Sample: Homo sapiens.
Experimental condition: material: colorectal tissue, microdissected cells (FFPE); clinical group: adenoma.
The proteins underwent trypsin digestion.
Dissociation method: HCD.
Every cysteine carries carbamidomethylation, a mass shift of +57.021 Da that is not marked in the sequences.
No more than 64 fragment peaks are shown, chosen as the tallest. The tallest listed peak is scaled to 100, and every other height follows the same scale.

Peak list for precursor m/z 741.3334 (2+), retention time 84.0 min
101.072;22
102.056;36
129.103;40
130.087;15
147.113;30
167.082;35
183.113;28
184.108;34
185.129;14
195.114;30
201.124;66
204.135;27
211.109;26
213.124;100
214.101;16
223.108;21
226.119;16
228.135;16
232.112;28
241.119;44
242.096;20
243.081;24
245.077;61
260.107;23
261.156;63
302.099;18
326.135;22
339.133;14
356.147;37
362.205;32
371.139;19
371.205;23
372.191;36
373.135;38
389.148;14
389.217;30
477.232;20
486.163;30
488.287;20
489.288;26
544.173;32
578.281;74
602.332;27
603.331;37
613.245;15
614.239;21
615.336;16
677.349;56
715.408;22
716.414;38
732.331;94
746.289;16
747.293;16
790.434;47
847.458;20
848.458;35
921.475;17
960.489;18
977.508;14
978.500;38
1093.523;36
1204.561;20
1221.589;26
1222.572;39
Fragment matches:
- 101.072: a1
- 102.056: E immonium
- 129.103: y1-H2O
- 130.087: y1-NH3
- 147.113: y1
- 204.135: y2
- 232.112: a2
- 242.096: b2-H2O
- 243.081: b2-NH3
- 260.107: b2
- 302.099: int. EN[+0.9840]G
- 362.205: y4
- 371.139: b3-H2O
- 389.148: b3
- 477.232: y5
- 486.163: b4-H2O
- 544.173: b5-NH3
- 578.281: y6
- 677.349: y7
- 732.331: precursor-H2O++
- 790.434: y8
- 921.475: y9
- 960.489: y10-H2O
- 978.500: y10
- 1093.523: y11
- 1204.561: y12-H2O
- 1222.572: y12
Peptide call: QMEN[+0.9840]GMLVTDSAGK
Estimated confidence: fairly high
Modifications: deamidation on N4 | Formula: C59H100N16O24S2 | Monoisotopic mass: 1480.6538 Da | Mass error: -1.0 ppm | Share of listed intensity explained: 44% | Observed mass: 1480.652 Da | Stretches of unproven order: Q1-M2, S11-A12